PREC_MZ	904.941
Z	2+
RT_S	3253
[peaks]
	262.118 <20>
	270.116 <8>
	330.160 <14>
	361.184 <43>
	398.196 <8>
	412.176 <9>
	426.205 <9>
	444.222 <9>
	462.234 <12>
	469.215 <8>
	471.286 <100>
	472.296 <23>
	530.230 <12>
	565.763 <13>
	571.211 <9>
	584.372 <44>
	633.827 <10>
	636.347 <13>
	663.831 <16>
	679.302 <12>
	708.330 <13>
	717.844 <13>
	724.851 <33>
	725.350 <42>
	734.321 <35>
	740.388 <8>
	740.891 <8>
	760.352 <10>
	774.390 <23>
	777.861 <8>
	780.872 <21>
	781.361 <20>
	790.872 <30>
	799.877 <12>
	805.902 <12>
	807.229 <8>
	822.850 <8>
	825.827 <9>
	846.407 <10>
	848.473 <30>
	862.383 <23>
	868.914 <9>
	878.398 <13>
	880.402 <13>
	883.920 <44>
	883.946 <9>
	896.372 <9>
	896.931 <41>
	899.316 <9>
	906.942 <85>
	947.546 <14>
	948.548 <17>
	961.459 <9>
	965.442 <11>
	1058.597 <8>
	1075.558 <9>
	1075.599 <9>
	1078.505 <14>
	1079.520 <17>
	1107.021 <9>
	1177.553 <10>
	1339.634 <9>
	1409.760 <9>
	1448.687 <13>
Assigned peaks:
m/z 262.118: b2
m/z 361.184: b3
m/z 724.851: y14++
m/z 725.350: y14++ 13C
m/z 774.390: y15++
m/z 878.398: y8
m/z 965.442: y9
m/z 1078.505: y10
m/z 1448.687: y14
First choice: FNVPSSVLSLEDSESAK [90%]
Modifications: none | Calculated mass: 1807.8840 Da | Share of listed intensity explained: 18% | Neutral mass: 1807.867 Da | Order taken from the database: F1-N2, P4-V7, L10-K17
Likely also present: SLEAEGFQVTYLPVQK (2+, m/z 904.97): b3 330.160, y4 471.286, y5 584.372, y7 848.473, b8 862.383, y8 947.546, b9 961.459, y9 1075.599

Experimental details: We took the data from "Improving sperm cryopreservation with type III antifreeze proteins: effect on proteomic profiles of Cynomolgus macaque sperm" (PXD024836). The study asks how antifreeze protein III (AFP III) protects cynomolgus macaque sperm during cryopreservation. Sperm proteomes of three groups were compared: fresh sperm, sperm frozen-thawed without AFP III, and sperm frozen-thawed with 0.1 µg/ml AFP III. Sample conditions: organism: Macaca fascicularis; material: sperm. The protease used was trypsin. Run on timsTOF Pro.